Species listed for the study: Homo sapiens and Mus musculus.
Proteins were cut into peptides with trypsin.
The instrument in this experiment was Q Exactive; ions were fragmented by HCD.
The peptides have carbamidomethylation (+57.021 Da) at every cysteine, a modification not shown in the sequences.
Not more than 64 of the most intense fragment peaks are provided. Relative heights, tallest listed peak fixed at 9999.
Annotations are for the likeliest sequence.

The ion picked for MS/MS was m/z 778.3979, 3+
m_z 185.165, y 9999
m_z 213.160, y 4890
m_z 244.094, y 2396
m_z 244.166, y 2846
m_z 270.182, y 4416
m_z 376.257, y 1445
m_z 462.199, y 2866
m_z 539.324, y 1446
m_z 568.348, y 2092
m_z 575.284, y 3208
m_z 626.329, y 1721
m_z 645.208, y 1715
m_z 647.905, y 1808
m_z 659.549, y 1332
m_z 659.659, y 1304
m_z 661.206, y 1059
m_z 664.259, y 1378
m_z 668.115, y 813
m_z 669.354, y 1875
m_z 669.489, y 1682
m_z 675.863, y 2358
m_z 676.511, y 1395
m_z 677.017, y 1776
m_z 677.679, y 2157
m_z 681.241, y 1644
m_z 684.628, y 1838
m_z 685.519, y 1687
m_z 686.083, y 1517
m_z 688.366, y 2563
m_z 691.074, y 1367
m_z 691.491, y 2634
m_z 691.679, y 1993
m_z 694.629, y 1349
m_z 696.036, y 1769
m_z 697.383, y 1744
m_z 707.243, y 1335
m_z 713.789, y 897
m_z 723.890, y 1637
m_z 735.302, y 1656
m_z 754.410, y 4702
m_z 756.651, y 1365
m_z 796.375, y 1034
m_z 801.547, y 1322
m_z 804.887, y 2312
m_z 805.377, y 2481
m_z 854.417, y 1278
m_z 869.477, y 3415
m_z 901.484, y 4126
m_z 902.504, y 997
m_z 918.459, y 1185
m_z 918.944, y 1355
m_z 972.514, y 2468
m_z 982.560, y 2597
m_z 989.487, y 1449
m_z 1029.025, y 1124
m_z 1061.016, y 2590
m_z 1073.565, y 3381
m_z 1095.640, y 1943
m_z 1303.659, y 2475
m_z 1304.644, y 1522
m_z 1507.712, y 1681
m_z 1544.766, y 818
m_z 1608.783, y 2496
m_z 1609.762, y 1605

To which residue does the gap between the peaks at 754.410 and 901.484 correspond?
For a gap of 147.074, the match is phenylalanine (F), with residue mass 147.068.

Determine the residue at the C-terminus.
It is lysine (K).

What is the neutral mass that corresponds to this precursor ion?
Neutral mass = 3 × (m/z − 1.00728) = 2332.172 Da.

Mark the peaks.
376.257 (y3 +KTK), 539.324 (y4 +Y), 697.383 (y6 +SA), 754.410 (y7 +G), 901.484 (y8 +F), 972.514 (y9 +A), 1073.565 (y10 +T), 1303.659 (y12 +TE), 1507.712 (y14 +GM[Oxidation]), 804.887 (y15²⁺ +T), 854.417 (y16²⁺ +V), 918.459 (y17²⁺ +Q), 1061.016 (y20²⁺ +GLD), 213.160 (b2 +IV), 270.182 (b3 +G), 1544.766 (y15-CH4SO), 796.375 (y15-NH3²⁺), 185.165 (a2)

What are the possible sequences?
IVGLDQVTGM[Oxidation]TETAFGSAYKTK (confidence 0.99)

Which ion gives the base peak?
The ion a2 gives the peak at m/z 185.165; it corresponds to the first 2 residues (IV), charge 1+, minus CO.